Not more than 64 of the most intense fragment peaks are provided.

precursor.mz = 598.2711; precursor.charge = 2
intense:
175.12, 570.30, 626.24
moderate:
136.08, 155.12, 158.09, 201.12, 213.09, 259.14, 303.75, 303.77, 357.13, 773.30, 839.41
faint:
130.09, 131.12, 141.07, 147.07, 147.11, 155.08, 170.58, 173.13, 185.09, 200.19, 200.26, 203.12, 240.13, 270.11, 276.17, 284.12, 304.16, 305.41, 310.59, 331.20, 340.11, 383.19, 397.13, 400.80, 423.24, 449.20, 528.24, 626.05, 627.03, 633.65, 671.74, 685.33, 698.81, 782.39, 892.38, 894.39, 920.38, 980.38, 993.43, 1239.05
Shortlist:
  C(pyrocam)GRGPDFFTR (0.70)
Observed mass: 1194.528 Da
Peak assignments: {"internal GP": 155.08, "y1-NH3": 158.09, "y1": 175.12, "internal PD-CO": 185.09, "internal PD": 213.09, "y2-NH3": 259.14, "internal GPD": 270.11, "y2": 276.17, "b3-NH3": 340.11, "b3": 357.13, "b4-NH3": 397.13, "y3": 423.24, "y4": 570.30, "b6": 626.24, "y5": 685.33, "b7": 773.30, "y6": 782.39, "y7": 839.41, "a8": 892.38, "b8": 920.38}

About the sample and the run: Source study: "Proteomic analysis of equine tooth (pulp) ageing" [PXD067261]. In terms of species, the sample is from Equus caballus. Sample conditions: material: dental pulp of cheek tooth; extract: guanidine hydrochloride extract. Digestion of the proteins employed trypsin. Tandem mass spectra were obtained on Q Exactive HF.